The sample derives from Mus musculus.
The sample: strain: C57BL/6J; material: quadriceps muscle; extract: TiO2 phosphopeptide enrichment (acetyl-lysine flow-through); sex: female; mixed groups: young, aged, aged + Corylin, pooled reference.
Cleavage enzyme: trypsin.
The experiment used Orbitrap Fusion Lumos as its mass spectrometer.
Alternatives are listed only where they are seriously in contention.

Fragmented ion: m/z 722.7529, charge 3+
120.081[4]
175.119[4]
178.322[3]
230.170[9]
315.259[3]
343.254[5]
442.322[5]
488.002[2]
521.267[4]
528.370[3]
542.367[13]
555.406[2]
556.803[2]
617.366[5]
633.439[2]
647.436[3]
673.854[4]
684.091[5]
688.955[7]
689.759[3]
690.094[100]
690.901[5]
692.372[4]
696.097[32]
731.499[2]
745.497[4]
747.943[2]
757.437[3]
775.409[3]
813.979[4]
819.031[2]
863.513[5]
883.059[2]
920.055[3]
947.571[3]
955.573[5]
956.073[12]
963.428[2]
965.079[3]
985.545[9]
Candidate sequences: {"(tmt)-LVINGK(tmt)PIT(ph)IFQER": "99%"}
PTMs: a TMT 6/10/11-plex tag on the N-terminus, a TMT 6/10/11-plex tag on K6 and phosphorylation on T9 | Elemental formula: C91[13C]8H167N22[15N]2O27P | Intensity explained: 65% | Backbone bonds with an ion: 7 of 13 | Order not shown by the fragments: N4-K6, P7-I8, I10-E13
What each peak is:
* 120.081 = immonium F
* 175.119 = y1
* 230.170 = intact tag
* 315.259 = a1
* 343.254 = b1
* 442.322 = b2
* 542.367 = b6^2+
* 555.406 = b3
* 647.436 = b8^2+
* 688.955 = b9-H3PO4^2+
* 690.094 = precursor-H3PO4^3+
* 692.372 = y5
* 745.497 = b10-H3PO4^2+
* 757.437 = y11-H3PO4^2+
* 775.409 = y6-H3PO4
* 813.979 = y12-H3PO4^2+
* 819.031 = b11-H3PO4^2+
* 863.513 = y13-H3PO4^2+
* 883.059 = b12-H3PO4^2+
* 985.545 = y8-H3PO4